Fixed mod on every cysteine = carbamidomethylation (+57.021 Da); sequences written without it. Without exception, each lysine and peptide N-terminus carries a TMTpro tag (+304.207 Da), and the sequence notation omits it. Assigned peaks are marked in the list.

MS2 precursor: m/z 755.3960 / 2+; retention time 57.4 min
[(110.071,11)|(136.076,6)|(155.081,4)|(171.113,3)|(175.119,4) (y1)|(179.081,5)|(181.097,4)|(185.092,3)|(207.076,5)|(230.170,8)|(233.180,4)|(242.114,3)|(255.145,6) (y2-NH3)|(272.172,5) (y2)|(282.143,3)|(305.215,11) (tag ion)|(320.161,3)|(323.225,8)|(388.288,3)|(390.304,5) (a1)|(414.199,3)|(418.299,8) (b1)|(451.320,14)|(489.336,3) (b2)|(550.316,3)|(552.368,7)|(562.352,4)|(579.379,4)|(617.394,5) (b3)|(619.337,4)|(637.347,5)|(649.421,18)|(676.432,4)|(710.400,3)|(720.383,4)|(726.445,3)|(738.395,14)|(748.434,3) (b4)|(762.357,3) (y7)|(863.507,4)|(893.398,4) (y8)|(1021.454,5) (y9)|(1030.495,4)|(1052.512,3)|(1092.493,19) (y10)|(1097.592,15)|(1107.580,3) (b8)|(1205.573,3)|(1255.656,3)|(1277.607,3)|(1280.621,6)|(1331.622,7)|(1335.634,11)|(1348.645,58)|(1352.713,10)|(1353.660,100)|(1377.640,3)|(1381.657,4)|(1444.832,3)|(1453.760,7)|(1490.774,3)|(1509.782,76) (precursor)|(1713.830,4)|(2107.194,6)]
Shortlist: {"IAQMSGNTMPR": "90%"}
PTMs: only the fixed ones
Elemental formula: C56[13C]7H109N17[15N]2O19S2
Neutral mass: 1508.777 Da
Order not shown by the fragments: S5-T8

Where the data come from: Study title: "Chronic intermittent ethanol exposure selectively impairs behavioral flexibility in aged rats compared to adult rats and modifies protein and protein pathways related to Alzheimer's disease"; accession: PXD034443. organism=Rattus norvegicus. Experimental condition: material: hippocampus; time: young adult (8 weeks old at start); tmt mix: ethanol gavage and water gavage rats; fraction: 8. Peptides were generated by digestion with trypsin. Instrument = Q Exactive HF.